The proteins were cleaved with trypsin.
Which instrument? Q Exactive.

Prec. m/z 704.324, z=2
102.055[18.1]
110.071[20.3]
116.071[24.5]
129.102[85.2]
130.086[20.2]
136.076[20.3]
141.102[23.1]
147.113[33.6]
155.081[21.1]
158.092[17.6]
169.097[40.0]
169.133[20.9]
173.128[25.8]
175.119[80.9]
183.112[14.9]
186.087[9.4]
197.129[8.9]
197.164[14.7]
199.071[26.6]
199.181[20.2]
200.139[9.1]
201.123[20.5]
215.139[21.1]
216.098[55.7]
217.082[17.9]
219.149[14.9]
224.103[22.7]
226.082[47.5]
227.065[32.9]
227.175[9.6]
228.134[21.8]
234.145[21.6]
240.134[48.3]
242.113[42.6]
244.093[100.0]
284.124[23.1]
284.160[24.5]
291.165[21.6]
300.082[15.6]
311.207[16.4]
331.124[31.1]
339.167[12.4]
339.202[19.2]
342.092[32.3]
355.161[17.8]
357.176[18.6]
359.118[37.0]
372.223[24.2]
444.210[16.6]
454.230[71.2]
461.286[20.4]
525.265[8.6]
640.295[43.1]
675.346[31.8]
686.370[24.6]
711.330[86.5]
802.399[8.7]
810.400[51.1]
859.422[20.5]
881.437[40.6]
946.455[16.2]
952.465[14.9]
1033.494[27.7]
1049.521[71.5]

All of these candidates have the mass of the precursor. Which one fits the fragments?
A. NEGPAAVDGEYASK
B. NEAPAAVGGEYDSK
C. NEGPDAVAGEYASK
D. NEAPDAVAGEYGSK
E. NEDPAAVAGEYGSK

NEDPAAVAGEYGSK, listed as E.

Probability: 99%
Peak assignments: 102.055 -> imm E, 129.102 -> y1-H2O, 130.086 -> y1-NH3, 136.076 -> imm Y, 141.102 -> int PA-CO, 147.113 -> y1, 169.097 -> int PA, 216.098 -> a2, 226.082 -> b2-H2O, 227.065 -> b2-NH3, 228.134 -> int VAG, 234.145 -> y2, 240.134 -> int PAA, 244.093 -> b2, 284.124 -> int DPA, 291.165 -> y3, 331.124 -> a3, 339.202 -> int PAAV, 342.092 -> b3-NH3, 355.161 -> int DPAA, 357.176 -> int VAGE, 359.118 -> b3, 454.230 -> y4, 525.265 -> y11++, 640.295 -> y6, 711.330 -> y7, 810.400 -> y8, 881.437 -> y9, 952.465 -> y10, 1049.521 -> y11